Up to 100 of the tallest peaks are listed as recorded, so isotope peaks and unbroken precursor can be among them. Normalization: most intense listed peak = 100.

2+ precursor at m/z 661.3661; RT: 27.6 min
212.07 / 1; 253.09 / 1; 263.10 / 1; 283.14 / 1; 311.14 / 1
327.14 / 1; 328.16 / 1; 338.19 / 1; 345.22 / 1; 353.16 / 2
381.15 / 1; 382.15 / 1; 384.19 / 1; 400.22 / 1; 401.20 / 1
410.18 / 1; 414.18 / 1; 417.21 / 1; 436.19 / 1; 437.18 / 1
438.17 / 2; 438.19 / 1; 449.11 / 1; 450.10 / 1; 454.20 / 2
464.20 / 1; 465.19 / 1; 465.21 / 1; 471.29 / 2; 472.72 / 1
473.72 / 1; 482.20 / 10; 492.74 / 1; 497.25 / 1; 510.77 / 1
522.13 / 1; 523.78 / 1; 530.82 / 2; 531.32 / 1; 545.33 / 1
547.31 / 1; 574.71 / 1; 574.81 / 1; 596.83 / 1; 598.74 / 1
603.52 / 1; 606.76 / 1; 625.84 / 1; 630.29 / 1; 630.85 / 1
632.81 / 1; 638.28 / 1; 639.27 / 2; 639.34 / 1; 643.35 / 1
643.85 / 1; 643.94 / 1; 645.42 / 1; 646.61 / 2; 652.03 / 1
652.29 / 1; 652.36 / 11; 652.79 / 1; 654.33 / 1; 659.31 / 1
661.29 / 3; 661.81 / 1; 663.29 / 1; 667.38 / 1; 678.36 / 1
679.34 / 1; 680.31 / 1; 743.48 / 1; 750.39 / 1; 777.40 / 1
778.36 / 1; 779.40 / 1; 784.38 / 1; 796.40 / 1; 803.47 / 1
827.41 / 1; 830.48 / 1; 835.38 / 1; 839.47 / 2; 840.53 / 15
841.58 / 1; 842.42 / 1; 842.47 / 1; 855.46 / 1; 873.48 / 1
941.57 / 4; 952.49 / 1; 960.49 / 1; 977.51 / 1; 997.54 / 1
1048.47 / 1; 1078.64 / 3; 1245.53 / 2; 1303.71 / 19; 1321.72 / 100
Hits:
* AGDHTPVVSIGLR 0.90
Monoisotopic mass: 1320.7150 Da
Bonds covered: 7 of 12
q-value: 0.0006
Precursor neutral mass: 1320.718 Da
Order not fixed by the main ion series: G2-D3, S9-I10, G11-R13
Peak annotations:
| m/z | ion |
|---|---|
| 1321.72 | p |
| 840.53 | y8 |
| 652.36 | p-H2O^2 |
| 482.20 | b5 |
| 941.57 | y9 |
| 1078.64 | y10 |
| 530.82 | y10-H2O^2 |
| 454.20 | a5 |
| 471.29 | y9^2 |
| 743.48 | y7 |
| 531.32 | y10-H2O^2 isotope |
| 464.20 | b5-H2O |
| 545.33 | y5 |
| 625.84 | y12^2 |
| 381.15 | b4 |
| 777.40 | b8 |
| 977.51 | b10 |
| 345.22 | y3 |

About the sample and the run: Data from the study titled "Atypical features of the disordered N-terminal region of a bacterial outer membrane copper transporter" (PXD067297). Species of origin: Caulobacter vibrioides NA1000. Sample conditions: strain: NA1000; medium: PYE. The protein sample was treated with trypsin for digestion. Mass spectrometer: timsTOF Pro.